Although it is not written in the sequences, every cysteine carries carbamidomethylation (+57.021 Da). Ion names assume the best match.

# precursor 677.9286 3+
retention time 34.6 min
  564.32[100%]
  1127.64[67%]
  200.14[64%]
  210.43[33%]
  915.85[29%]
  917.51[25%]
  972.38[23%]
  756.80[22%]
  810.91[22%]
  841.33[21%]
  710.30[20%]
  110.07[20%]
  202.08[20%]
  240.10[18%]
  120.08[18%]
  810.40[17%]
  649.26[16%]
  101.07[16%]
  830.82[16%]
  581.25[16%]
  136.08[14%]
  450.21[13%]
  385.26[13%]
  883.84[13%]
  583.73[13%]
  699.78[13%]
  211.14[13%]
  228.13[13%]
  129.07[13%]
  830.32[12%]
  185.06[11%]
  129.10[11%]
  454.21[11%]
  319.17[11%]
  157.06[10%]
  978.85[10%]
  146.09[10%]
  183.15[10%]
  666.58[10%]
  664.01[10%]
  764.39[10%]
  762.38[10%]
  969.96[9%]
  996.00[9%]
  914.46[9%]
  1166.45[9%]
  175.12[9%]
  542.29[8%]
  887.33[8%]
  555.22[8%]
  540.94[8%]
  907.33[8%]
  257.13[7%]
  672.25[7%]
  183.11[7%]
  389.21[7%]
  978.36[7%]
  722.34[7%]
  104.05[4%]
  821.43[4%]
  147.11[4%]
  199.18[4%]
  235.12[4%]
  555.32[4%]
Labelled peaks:
175.12 y(1) +R
319.17 y(3) +GS
450.21 y(4) +M
581.25 y(5) +M
710.30 y(6) +E
841.33 y(7) +M
972.38 y(8) +M
555.22 y(9)++ +H
1166.45 y(10) +G
583.73 y(10)++
649.26 y(11)++ +M
699.78 y(12)++ +T
756.80 y(13)++ +N
830.32 y(14)++ +M[+15.9949]
887.33 y(15)++ +N
915.85 y(16)++ +G
202.08 b(2) +SN
907.33 y(16)-NH3++
185.06 b(2)-NH3
672.25 p-NH3+++
104.05 immonium M
110.07 immonium H
830.82 y(14)++ isotope
Top hit: SNGNM[+15.9949]NTMGHMMEMMGSR (99%)
Source protein: Cyclic AMP-responsive element-binding protein 5 (CREB5, Q02930)

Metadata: The analysed material came from Homo sapiens. Sample conditions: strain: U2OS; material: cells; method: Q Exactive HF; fraction: F5. Peptide fragmentation: HCD.